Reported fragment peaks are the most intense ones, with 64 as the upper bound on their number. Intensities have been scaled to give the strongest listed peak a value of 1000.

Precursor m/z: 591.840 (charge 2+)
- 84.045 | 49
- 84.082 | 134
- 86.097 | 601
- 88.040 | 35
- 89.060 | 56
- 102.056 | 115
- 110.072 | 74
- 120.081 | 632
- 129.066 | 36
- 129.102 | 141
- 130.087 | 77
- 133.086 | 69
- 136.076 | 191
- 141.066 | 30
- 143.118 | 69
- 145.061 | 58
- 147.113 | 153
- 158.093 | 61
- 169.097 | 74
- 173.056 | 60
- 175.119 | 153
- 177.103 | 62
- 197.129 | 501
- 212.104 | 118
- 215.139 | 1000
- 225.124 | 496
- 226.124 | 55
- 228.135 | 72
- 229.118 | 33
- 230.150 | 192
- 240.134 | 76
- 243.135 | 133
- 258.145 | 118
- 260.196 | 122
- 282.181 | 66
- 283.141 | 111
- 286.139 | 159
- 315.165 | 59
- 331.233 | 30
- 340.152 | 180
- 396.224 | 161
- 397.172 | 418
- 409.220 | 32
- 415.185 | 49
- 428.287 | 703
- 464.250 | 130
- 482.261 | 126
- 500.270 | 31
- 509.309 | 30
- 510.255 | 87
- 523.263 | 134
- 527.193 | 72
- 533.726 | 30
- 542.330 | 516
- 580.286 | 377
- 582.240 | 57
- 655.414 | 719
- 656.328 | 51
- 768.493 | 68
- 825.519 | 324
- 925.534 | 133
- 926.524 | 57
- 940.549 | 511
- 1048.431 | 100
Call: ELDGLINPALK
Estimated confidence: 0.99
Monoisotopic mass: 1181.6656 Da; Share of listed intensity explained: 67%; Measured neutral mass: 1181.665 Da
Assigned peaks:
| m/z | ion |
|---|---|
| 215.139 | a2 |
| 655.414 | y6 |
| 428.287 | y4 |
| 86.097 | imm. L/I |
| 542.330 | y5 |
| 940.549 | y9 |
| 225.124 | b2-H2O |
| 397.172 | b4-H2O |
| 825.519 | y8 |
| 340.152 | b3-H2O |
| 396.224 | int INPA |
| 286.139 | int LDG |
| 147.113 | y1 |
| 129.102 | y1-H2O |
| 84.082 | imm. K-NH3 |
| 243.135 | b2 |
| 260.196 | y2 |
| 212.104 | int NP |
| 102.056 | a1 |
| 283.141 | int NPA |
| 510.255 | b5-H2O |
| 130.087 | y1-NH3 |
| 169.097 | int PA |
| 228.135 | int IN |
| 768.493 | y7 |
| 282.181 | int PAL |
| 173.056 | int DG |
| 145.061 | int DG-CO |
| 84.045 | imm. E-H2O |
| 415.185 | b4 |
| 88.040 | imm. D |
| 229.118 | int LD |
| 331.233 | y3 |

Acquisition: Sampled organism(s): Verticillium dahliae JR2. The study tests whether the clock proteins Frq and Frh of the plant pathogenic fungus Verticillium dahliae form a complex, and whether this depends on arginine 806 of Frh. GFP pull-downs from strains expressing Frh-GFP or Frh(R806H)-GFP were compared with a wild-type control carrying free GFP, in three biological replicates. Recorded for this sample: strain: JR2; material: mycelium; medium: simulated xylem medium; time: 2 days; extract: GFP pull-down eluate. Digest: trypsin. The data come from Q Exactive HF. The peak lists were processed by MaxQuant, which moves fragments of known charge to their 1+ m/z.